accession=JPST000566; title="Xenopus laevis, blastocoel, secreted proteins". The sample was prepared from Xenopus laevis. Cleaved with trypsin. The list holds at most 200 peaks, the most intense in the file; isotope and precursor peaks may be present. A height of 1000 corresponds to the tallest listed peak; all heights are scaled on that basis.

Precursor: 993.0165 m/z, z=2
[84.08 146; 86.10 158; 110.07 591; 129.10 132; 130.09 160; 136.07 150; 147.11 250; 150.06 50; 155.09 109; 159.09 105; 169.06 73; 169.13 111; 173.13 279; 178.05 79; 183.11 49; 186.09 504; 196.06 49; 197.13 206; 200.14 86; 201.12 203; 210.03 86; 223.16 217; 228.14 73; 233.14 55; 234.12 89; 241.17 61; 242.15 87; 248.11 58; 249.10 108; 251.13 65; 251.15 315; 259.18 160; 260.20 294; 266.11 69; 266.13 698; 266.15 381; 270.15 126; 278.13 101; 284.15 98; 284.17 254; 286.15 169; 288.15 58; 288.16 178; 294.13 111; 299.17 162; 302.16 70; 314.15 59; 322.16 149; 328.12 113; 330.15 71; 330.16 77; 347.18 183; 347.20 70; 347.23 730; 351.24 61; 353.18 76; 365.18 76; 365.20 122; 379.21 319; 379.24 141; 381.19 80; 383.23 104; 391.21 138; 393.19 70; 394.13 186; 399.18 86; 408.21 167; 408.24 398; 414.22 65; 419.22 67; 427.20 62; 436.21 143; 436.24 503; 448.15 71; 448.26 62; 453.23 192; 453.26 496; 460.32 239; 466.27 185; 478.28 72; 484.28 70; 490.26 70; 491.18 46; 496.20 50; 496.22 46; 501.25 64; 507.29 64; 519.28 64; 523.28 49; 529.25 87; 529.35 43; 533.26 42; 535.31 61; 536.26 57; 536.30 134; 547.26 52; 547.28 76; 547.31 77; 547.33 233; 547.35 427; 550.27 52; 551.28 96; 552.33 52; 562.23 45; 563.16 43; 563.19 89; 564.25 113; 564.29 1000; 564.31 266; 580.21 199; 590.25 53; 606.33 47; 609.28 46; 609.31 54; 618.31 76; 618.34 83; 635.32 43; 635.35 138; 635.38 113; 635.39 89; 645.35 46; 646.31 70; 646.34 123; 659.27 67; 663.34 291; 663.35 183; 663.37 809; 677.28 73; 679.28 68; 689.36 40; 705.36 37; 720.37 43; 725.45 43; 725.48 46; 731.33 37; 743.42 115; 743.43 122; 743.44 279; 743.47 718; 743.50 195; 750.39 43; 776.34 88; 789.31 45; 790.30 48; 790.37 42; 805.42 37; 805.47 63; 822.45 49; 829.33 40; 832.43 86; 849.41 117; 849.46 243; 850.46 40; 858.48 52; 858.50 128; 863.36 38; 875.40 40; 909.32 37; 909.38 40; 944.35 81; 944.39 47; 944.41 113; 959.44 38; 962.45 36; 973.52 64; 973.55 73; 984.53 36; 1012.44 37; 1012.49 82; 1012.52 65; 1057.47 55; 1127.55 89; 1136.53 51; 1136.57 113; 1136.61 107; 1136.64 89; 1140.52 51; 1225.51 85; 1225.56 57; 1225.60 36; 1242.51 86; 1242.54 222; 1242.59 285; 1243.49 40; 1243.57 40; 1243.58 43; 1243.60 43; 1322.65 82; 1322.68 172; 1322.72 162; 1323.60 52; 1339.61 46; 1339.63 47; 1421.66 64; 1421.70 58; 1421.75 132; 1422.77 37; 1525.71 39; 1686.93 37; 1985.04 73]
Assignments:
y1 +K	147.11
y2 +L	260.20
y3 +S	347.23
y4 +I	460.32
y5 +S	547.35
y7 +PV	743.47
y8 +D	858.50
y9 +D	973.52
y10 +Y	1136.57
y11 +W	1322.68
y12 +V	1421.75
b2 +GQ	186.09
b3 +L	299.17
b4 +H	436.24
b5 +Q	564.29
b6 +V	663.35
b7 +W	849.46
b8 +Y	1012.49
b9 +D	1127.55
b9++	564.25
b10 +D	1242.54
b11 +P	1339.61
b13 +VS	1525.71
y1-H2O	129.10
y1-NH3	130.09
y5-H2O	529.35
y7-H2O	725.45
y9-H2O++	478.28
b2-NH3	169.06
b4-NH3	419.22
b5-NH3	547.26
b6-H2O	645.35
b6-NH3	646.34
b7-NH3	832.43
b10-NH3	1225.51
b12-NH3	1421.66
a4	408.24
a5	536.30
precursor-NH3++	984.53
precursor	1985.04
internal PVS-H2O	266.15
internal SIS-H2O	270.15
internal PVS	284.17
internal SIS	288.16
internal DDP	328.12
internal QLH	379.21
internal YDD	394.13
internal DPVS	399.18
internal QVW	414.22
internal PVSIS	484.28
internal YDDP	491.18
internal HQVW	551.28
internal WYDD	580.21
imm K-NH3	84.08
imm L/I	86.10
imm H	110.07
imm Y	136.07
imm W	159.09
b7 iso1	850.46
y12 iso1	1422.77
Peptide call: GQLHQVWYDDPVSISLK
Match probability: 99%
Mods: none
Formula: C91H137N23O27
Intensity explained: 45%
Bonds covered: 15 of 16
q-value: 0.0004